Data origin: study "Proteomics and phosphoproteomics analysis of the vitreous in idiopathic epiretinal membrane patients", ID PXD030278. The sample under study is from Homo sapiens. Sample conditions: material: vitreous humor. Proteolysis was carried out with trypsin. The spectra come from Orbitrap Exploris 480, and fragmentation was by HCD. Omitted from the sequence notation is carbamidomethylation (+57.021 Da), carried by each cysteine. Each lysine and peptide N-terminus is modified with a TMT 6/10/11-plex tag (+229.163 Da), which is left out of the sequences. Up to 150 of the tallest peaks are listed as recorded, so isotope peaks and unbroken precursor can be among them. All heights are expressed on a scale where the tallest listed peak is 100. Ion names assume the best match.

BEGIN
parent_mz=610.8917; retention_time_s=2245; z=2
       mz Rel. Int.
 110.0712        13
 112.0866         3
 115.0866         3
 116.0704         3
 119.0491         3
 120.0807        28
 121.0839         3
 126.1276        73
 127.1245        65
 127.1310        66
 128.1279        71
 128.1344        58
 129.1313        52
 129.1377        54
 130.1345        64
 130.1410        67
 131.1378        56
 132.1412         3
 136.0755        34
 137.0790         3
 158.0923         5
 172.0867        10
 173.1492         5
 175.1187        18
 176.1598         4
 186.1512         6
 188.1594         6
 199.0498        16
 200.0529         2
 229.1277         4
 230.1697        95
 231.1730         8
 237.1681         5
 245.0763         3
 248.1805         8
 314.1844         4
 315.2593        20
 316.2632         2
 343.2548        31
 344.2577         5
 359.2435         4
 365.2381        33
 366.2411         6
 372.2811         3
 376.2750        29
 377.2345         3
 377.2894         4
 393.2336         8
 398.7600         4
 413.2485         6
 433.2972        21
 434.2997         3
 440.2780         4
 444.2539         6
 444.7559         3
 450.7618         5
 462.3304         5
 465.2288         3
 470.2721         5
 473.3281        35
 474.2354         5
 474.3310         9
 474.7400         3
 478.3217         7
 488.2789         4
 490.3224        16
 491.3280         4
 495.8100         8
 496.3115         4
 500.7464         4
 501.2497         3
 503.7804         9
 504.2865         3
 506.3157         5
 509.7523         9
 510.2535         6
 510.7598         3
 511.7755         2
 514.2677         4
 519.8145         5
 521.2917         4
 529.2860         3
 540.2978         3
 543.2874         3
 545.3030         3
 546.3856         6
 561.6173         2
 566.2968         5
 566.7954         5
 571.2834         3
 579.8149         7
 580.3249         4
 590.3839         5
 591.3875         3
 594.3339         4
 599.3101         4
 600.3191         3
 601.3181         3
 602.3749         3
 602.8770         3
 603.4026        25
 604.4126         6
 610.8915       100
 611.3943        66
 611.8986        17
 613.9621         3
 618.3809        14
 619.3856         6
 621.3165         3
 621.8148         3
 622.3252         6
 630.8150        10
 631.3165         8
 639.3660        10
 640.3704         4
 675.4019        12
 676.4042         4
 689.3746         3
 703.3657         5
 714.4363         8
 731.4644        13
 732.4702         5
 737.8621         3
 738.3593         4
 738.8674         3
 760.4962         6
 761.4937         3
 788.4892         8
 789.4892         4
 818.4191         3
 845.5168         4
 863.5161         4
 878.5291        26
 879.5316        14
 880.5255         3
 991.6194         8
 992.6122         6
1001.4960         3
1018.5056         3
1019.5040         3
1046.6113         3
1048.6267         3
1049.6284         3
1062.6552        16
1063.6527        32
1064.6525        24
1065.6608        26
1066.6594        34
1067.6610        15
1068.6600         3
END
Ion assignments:
y1 +K 376.2750
y2 +G 433.2972
y3 +L 546.3856
y4 +G 603.4026
y5 +Q 731.4644
y6 +F 878.5291
b1 +L 343.2548
b2 +F 490.3224
b3 +Q 618.3809
b4 +G 675.4019
b5 +L 788.4892
b6 +G 845.5168
y5-NH3 714.4363
a1 315.2593
a2 462.3304
a3 590.3839
a5 760.4962
precursor-NH3++ 602.3749
precursor++ 610.8915
F immonium 120.0807
whole tag 230.1697
reporter 126.1276
reporter 127.1245
reporter 127.1310
reporter 128.1279
reporter 128.1344
reporter 129.1313
reporter 129.1377
reporter 130.1345
reporter 130.1410
reporter 131.1378
F immonium iso1 121.0839
reporter iso1 132.1412
whole tag iso1 231.1730
a1 iso1 316.2632
b1 iso1 344.2577
y2 iso1 434.2997
b2 iso1 491.3280
a3 iso1 591.3875
precursor-NH3++ iso1 602.8770
precursor++ iso1 611.3943
precursor++ iso2 611.8986
b3 iso1 619.3856
b4 iso1 676.4042
y5 iso1 732.4702
a5 iso1 761.4937
b5 iso1 789.4892
y6 iso1 879.5316
Hits:
  LFQGLGK (prob. 99%)
Formula: C52[13C]8H99N11[15N]2O13; Calculated mass: 1219.7694 Da; Explained intensity: 64%; Bonds covered: 6 of 6; Protein: Insulin-like growth factor-binding protein complex acid labile subunit (IGFALS, P35858); Location: 453-459; Organism: Homo sapiens; Neutral mass: 1219.769 Da